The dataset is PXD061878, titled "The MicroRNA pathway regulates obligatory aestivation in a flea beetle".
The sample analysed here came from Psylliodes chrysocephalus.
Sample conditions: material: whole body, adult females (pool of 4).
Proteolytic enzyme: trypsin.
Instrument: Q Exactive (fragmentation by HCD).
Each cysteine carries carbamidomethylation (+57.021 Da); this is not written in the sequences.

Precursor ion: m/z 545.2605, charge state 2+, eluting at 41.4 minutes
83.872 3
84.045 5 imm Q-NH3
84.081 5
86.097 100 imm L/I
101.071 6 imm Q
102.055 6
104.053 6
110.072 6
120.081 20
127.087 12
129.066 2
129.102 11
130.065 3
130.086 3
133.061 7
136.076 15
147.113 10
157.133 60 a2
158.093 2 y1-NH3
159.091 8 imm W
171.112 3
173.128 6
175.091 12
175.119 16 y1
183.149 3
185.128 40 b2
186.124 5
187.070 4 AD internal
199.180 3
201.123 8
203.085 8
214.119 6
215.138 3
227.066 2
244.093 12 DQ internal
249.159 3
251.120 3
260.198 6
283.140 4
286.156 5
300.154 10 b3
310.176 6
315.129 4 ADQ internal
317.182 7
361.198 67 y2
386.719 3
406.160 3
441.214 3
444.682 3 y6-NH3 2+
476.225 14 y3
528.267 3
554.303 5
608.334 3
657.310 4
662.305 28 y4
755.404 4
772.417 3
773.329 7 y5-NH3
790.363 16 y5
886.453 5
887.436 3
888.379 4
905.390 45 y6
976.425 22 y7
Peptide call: LADQWDWR, confident, 99%
Mods: none
Error: +2.3 ppm
Matched intensity: 66%
From protein: Digestive cysteine proteinase 1 (PSYICH_LOCUS10372, A0A9P0GGN1)
Measured neutral mass: 1088.506 Da
Specificity: one end was not made by the enzyme
Order not fixed by the main ion series: none